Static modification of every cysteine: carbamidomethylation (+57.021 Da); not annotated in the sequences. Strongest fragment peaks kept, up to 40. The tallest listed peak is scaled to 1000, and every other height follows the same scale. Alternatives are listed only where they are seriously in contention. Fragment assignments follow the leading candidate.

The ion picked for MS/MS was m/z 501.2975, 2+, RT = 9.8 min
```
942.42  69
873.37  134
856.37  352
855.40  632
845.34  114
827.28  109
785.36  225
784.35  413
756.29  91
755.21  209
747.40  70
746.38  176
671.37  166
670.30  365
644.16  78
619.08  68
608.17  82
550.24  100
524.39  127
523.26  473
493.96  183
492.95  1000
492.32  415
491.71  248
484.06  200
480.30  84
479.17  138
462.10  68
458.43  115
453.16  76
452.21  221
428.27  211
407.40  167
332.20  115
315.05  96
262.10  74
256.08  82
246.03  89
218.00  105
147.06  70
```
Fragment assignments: 147.06: y_1, 218.00: y_2, 332.20: y_3, 479.17: y_4, 550.24: y_5, 746.38: y_7, 845.34: y_8, 256.08: b_2, 452.21: b_4, 523.26: b_5, 262.10: b_5++, 670.30: b_6, 784.35: b_7, 855.40: b_8, 428.27: b_8++, 315.05: y_3-NH3, 462.10: y_4-NH3, 492.32: parent-H2O++, 453.16: b_4 13C, 524.39: b_5 13C, 671.37: b_6 13C, 747.40: y_7 13C, 785.36: b_7 13C, 856.37: b_8 13C
Leading candidate: RVPVAFNAK (0.99)
PTMs: none | Explained intensity: 63% | Backbone bonds with an ion: 7 of 8 | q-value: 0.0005

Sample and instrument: Microbial isolates from water of two industrial radionuclide storage pools were cultured and identified by tandem mass spectrometry proteotyping (phylopeptidomics). Each isolate proteome was analysed to determine its taxonomy, with no experimental comparison between conditions. Cell pellets lysed in LDS buffer with bead-beating, short SDS-PAGE migration, in-gel trypsin digestion, nanoLC C18 gradient, LTQ-Orbitrap XL MS/MS. Digestion enzyme: trypsin. Fragment m/z values are accurate only to about 0.5.